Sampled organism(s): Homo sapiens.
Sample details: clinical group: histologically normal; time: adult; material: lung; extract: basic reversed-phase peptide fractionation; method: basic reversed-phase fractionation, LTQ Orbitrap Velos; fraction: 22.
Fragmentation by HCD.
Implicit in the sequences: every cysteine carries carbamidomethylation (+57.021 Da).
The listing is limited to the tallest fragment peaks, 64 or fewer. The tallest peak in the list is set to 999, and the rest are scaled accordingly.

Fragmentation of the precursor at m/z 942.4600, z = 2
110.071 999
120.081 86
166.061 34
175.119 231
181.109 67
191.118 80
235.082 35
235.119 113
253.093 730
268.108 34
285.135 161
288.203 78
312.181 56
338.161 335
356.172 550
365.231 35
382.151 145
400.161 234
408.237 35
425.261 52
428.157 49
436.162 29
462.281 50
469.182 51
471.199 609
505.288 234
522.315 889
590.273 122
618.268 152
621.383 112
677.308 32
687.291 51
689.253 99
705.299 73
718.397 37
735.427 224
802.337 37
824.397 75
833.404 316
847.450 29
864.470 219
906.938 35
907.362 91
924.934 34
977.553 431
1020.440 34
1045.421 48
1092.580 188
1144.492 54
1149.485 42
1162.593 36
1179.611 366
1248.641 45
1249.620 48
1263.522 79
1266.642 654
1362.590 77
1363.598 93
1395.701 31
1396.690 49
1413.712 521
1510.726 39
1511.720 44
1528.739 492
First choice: AFHDFSSDLENVPHLR
How sure: 99%
Lower-ranked matches: nothing close
PTMs: none; Precursor error: +4.9 ppm; Matched intensity: 92%; Species: Homo sapiens; Precursor neutral mass: 1882.905 Da
What each peak is: 110.07 imm(H), 120.08 imm(F), 175.12 y_1, 191.12 a_2, 235.12 int. PH, 253.09 int. HD, 285.14 int. FH, 288.20 y_2, 338.16 b_3-H2O, 356.17 b_3, 400.16 int. FHD, 408.24 y_3-NH3, 425.26 y_3, 471.20 b_4, 505.29 y_4-NH3, 522.32 y_4, 590.27 a_5, 618.27 b_5, 621.38 y_5, 677.31 a_6, 687.29 b_6-H2O, 705.30 b_6, 718.40 y_6-NH3, 735.43 y_6, 824.40 y_14-H2O^2+, 833.40 y_14^2+, 847.45 y_7-NH3, 864.47 y_7, 906.94 y_15^2+, 907.36 b_8, 977.55 y_8, 1020.44 b_9, 1092.58 y_9, 1149.49 b_10, 1162.59 y_10-NH3, 1179.61 y_10, 1248.64 y_11-H2O, 1249.62 y_11-NH3, 1263.52 b_11, 1266.64 y_11, 1362.59 b_12, 1363.60 b_12 13C, 1395.70 y_12-H2O, 1396.69 y_12-NH3, 1413.71 y_12, 1510.73 y_13-H2O, 1511.72 y_13-NH3, 1528.74 y_13